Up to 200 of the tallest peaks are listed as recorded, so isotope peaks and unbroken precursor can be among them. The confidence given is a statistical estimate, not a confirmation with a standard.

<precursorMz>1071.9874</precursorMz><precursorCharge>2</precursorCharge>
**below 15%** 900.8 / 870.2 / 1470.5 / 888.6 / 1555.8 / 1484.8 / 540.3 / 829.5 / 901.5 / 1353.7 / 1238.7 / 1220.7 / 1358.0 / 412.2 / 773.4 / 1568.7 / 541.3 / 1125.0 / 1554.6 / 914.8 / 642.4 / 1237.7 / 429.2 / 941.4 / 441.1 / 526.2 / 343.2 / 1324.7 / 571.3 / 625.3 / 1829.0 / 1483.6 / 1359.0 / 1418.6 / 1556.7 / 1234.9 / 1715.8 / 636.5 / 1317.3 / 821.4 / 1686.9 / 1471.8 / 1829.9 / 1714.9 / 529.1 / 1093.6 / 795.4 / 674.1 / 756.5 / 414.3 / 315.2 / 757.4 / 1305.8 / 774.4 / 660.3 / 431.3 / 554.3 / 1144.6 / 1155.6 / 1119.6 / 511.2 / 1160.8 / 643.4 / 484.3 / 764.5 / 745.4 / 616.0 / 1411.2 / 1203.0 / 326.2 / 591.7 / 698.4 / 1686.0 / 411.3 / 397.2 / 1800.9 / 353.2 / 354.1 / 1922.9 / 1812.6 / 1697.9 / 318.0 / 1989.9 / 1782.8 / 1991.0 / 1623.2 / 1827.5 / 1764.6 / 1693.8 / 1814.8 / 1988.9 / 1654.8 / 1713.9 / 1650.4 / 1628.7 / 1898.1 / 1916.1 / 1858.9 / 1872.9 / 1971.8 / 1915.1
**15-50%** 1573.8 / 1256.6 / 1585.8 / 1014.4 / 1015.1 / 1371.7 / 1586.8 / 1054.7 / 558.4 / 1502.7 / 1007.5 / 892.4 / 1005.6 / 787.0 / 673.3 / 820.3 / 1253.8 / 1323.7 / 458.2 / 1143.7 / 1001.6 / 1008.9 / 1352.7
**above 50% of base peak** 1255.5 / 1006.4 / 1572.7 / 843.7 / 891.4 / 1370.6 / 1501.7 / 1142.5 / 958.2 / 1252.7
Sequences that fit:
- DINDIAMDLK(+8.01)DAFDENC(+57.02)K(+8.01) (confidence 99%)
PTMs: a heavy SILAC label on K10, carbamidomethylation on C17 and a heavy SILAC label on K18
Elemental formula: C76[13C]12H139N19[15N]4O34S2
Precursor mass error: +1.0 ppm
Matched intensity: 78%
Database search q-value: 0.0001
Organism: Staphylococcus aureus
Neutral mass: 2141.960 Da
Matched peaks: 1255.5: y10; 1006.4: y8; 1572.7: y13; 843.7: y14++; 891.4: y7; 1370.6: y11; 1501.7: y12; 1142.5: y9; 958.2: y16++; 1252.7: b11; 1573.8: y13 13C; 1256.6: y10 13C; 1585.8: b14; 1014.4: y17++; 1371.7: y11 13C; 1586.8: b14 13C; 558.4: y4; 1502.7: y12 13C; 1007.5: y8 13C; 892.4: y7 13C; 1005.6: y17-H2O++; 787.0: y13++; 673.3: y5; 820.3: y6; 1253.8: b11 13C; 1323.7: b12; 458.2: b4; 1143.7: y9 13C; 1001.6: b9; 1352.7: y11-H2O; 888.6: b8; 1555.8: y13-NH3; 540.3: y4-H2O; 1238.7: y10-NH3; 412.2: y3-NH3; 773.4: b7; 1568.7: b14-NH3; 642.4: b6; 1237.7: y10-H2O; 429.2: y3; 441.1: b4-NH3; 343.2: b3; 1324.7: b12 13C; 571.3: b5; 625.3: b6-NH3; 1829.0: b16; 1483.6: y12-H2O; 1556.7: y13-NH3 13C; 1715.8: b15 13C; 821.4: y6 13C; 1686.9: a15; 1829.9: b16 13C; 1714.9: b15; 674.1: y5 13C; 756.5: b7-NH3; 1305.8: b12-H2O; 774.4: b7 13C; 554.3: b5-NH3; 1119.6: b10-H2O; 643.4: b6 13C; 745.4: a7; 326.2: b3-NH3; 411.3: y3-H2O; 1697.9: b15-NH3; 1989.9: b17 13C; 1782.8: y15-H2O; 1988.9: b17; 1971.8: b17-NH3

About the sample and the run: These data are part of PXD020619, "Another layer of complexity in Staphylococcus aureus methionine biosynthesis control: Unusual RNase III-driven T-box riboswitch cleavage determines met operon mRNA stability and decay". Species: Staphylococcus aureus subsp. aureus str. Newman. Recorded for this sample: strain: Newman; material: cells; medium: chemically defined medium without methionine; treatment: methionine addition after methionine deprivation; dose: 10 mM methionine. Digestion protease: trypsin. Fragments were measured at unit resolution, so match them within 0.5 m/z.